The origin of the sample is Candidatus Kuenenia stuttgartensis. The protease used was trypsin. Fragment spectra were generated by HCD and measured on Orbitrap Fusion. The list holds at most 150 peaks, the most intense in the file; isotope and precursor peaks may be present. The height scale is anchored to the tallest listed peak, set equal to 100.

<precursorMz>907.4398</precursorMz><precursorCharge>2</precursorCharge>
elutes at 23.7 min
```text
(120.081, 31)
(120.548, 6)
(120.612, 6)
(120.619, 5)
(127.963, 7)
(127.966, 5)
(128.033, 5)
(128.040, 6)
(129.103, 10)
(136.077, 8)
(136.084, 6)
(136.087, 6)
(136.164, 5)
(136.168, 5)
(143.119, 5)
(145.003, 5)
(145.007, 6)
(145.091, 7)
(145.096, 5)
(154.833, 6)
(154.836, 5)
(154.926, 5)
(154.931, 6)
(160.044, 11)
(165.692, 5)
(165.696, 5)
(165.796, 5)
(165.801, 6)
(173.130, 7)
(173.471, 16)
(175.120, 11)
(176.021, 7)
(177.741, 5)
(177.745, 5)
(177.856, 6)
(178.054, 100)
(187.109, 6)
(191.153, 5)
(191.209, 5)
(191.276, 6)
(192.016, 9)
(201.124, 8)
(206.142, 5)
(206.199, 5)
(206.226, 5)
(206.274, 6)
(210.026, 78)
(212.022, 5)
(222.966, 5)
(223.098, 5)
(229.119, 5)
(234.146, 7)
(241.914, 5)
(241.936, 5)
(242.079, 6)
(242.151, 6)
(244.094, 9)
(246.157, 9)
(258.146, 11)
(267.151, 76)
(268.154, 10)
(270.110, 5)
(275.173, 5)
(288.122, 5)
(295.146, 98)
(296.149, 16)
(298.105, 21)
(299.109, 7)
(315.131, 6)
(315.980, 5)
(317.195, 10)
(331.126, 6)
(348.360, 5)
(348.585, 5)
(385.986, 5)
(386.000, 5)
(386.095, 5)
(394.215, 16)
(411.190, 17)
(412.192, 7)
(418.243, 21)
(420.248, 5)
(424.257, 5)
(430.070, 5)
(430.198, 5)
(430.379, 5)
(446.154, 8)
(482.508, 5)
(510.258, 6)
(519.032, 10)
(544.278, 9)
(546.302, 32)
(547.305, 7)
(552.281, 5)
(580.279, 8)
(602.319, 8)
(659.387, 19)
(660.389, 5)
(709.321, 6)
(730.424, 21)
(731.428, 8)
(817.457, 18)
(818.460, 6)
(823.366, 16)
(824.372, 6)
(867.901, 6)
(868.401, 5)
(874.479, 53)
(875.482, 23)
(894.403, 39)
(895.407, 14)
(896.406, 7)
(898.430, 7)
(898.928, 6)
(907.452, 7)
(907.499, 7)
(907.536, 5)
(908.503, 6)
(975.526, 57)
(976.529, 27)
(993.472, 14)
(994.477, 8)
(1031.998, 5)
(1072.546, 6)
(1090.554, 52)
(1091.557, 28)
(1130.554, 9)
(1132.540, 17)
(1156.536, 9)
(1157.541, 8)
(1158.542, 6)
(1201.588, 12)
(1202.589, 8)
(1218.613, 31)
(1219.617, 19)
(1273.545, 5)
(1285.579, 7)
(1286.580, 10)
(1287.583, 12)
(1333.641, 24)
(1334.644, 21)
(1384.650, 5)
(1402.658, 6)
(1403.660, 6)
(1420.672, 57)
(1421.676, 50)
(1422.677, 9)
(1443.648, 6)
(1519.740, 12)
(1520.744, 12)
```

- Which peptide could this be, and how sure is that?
  FFVSDQDTGSAIQTAAR
Confidence: very strong, 99%

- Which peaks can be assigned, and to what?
    175.120 y1
  246.157 y2
  317.195 y3
  418.243 y4
  546.302 y5
  659.387 y6
  730.424 y7
  817.457 y8
  874.479 y9
  975.526 y10
  1090.554 y11
  1218.613 y12
  1333.641 y13
  1420.672 y14
  1519.740 y15
  295.146 b2
  394.215 b3
  1072.546 y11-H2O
  1201.588 y12-NH3
  1402.658 y14-H2O
  267.151 a2
  187.109 int VS
  242.151 int IQ
  244.094 int DQ
  331.126 int SDQ
  430.198 int VSDQ
  446.154 int SDQD
  120.081 immonium F
  268.154 a2 isotope
  296.149 b2 isotope
  547.305 y5 isotope
  660.389 y6 isotope
  731.428 y7 isotope
  818.460 y8 isotope
  875.482 y9 isotope
  976.529 y10 isotope
  1091.557 y11 isotope
  1202.589 y12-NH3 isotope
  1219.617 y12 isotope
  1334.644 y13 isotope
  1403.660 y14-H2O isotope
  1421.676 y14 isotope
  1422.677 y14 2nd isotope
  1520.744 y15 isotope

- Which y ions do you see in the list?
  y1, y2, y3, y4, y5, y6, y7, y8, y9, y10, y11, y12, y13, y14 and y15.

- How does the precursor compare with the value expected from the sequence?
  Expected m/z 907.4394; deviation +0.4 ppm.

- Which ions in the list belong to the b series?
  b2 and b3.

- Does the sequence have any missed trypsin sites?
  No missed cleavages.